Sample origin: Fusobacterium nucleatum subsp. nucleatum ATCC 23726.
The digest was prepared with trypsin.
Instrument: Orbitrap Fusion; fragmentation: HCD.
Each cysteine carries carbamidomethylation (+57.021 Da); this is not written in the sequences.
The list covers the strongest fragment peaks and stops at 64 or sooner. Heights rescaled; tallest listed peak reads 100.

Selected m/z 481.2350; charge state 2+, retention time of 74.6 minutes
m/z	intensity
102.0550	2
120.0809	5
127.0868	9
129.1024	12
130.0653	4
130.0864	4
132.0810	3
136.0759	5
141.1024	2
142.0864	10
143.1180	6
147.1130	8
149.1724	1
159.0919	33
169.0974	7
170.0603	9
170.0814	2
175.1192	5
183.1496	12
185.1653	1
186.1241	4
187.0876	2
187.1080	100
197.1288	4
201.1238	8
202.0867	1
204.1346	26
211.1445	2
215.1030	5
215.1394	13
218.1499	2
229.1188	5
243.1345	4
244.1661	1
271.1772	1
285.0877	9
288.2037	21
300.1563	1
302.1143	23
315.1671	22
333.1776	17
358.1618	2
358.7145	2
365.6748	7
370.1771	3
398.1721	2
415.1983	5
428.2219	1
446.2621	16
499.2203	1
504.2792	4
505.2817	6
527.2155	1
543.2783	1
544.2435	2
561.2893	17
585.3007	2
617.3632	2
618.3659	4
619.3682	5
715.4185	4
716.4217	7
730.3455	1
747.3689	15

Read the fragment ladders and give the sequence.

Charge 2+ and m/z 481.2350 put the neutral mass of the precursor at 960.455 Da.

y ions in order from the C-terminus, measured from water plus a proton (19.018):
y1 147.1130: +128.0952 = K
y2 204.1346: +57.0216 = G
y3 333.1776: +129.0430 = E
y4 446.2621: +113.0845 = L/I
y5 561.2893: +115.0272 = D
y6 747.3689: +186.0796 = W
Remaining mass between the last y ion and MH+: 214.09 = a gap that may be D + V (this step gives no order)

These singly charged ions give only part of the sequence: [gap 214.09]WDLEGK. L = Leu or Ile.

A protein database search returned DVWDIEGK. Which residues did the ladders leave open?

Gap 214.09 -> DV (214.095)
Whole peptide: calculated 960.455 Da, measured 960.455.

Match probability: 99%
What each peak is: 147.1130 = y_1, 204.1346 = y_2, 333.1776 = y_3, 446.2621 = y_4, 561.2893 = y_5, 747.3689 = y_6, 215.1030 = b_2, 129.1024 = y_1-18, 130.0864 = y_1-17, 186.1241 = y_2-18, 315.1671 = y_3-18, 543.2783 = y_5-18, 730.3455 = y_6-17, 365.6748 = y_6-17^2, 187.1080 = a_2, 201.1238 = int. DI-28, 215.1394 = int. IE-28, 229.1188 = int. DI, 243.1345 = int. IE, 300.1563 = int. IEG, 302.1143 = int. WD, 358.1618 = int. DIE, 415.1983 = int. WDI, 544.2435 = int. WDIE, 102.0550 = imm E, 159.0919 = imm W